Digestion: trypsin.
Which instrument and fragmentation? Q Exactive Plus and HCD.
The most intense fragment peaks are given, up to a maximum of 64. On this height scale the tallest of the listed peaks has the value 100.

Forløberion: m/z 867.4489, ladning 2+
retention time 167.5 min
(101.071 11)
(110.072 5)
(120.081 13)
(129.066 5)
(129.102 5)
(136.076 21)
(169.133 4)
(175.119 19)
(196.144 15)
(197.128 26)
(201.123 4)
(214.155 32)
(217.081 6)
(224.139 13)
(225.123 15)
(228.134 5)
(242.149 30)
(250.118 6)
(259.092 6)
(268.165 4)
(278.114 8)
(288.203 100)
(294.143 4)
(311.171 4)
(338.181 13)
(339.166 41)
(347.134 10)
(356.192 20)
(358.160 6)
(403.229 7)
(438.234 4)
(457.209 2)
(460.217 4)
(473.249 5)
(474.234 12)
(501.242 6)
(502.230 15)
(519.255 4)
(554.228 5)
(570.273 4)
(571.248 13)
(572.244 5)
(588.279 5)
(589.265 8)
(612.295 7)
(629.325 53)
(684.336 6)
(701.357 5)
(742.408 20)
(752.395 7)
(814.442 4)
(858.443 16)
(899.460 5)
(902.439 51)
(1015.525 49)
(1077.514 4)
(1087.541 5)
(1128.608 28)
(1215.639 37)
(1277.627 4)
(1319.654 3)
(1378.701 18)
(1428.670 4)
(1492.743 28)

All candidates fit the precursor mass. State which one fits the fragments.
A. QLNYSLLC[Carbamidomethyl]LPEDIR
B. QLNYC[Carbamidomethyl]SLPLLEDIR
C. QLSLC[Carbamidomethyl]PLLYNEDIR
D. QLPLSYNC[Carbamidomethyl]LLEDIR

A, that is, QLNYSLLC[Carbamidomethyl]LPEDIR.

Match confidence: almost certain, 99%
Explained peaks: 288.203: y2+, 629.325: y5+, 902.439: y7+, 1015.525: y8+, 339.166: b3-NH3+, 1215.639: y10+, 214.155: a2+, 242.149: b2+, 1492.743: y12+, 1128.608: y9+, 136.076: imm(Y), 742.408: y6+, 356.192: b3+, 175.119: y1+, 1378.701: y11+, 858.443: precursor-H2O++, 225.123: b2-NH3+, 502.230: b4-NH3+, 338.181: b3-H2O+, 224.139: b2-H2O+, 474.234: int. SLLC[Carbamidomethyl], 101.071: a1+, 589.265: b5-NH3+, 278.114: int. NY, 403.229: y3+, 612.295: y5-NH3+, 501.242: b4-H2O+, 250.118: int. NY-CO, 358.160: int. EDI, 701.357: b6-H2O+, 228.134: int. LN, 588.279: b5-H2O+, 519.255: b4+, 814.442: b7-H2O+, 1428.670: b12-H2O+, 201.123: int. SL